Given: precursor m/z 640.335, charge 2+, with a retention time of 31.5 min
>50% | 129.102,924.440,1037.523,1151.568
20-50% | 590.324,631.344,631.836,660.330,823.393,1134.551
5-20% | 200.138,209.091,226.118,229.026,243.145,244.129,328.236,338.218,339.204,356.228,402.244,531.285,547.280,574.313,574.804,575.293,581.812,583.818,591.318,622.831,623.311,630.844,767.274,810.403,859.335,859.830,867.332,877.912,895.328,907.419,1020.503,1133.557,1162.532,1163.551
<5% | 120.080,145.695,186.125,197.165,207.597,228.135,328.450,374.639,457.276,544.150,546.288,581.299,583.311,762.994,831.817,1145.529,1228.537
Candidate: KNITYEELRN
Probability: 0.99
Calculated monoisotopic mass: 1278.6568 Da
Explained intensity: 49%
Backbone bonds with an ion: 8 of 9
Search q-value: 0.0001
Protein: OCIA domain-containing protein 1 (OCIAD1, Q9NX40)
Position in protein: 195-204
Protein's organism: Homo sapiens
Order not shown by the fragments: L8-R9
Matched peaks: 402.24 y3, 531.29 y4, 660.33 y5, 823.39 y6, 924.44 y7, 1037.52 y8, 1151.57 y9, 243.15 b2, 356.23 b3, 457.28 b4, 574.31 b9 2+, 907.42 y7-NH3, 1020.50 y8-NH3, 1133.56 y9-H2O, 1134.55 y9-NH3, 226.12 b2-NH3, 338.22 b3-H2O, 339.20 b3-NH3, 328.24 a3, 200.14 internal-NI-CO, 228.14 internal-NI

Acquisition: The sample material stems from Homo sapiens. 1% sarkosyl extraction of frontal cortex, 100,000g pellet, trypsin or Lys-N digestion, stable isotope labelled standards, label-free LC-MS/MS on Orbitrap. Recorded for this sample: material: frontal cortex; clinical group: Alzheimer's disease. Digested with Lys-N. Instrument: Orbitrap Eclipse, HCD.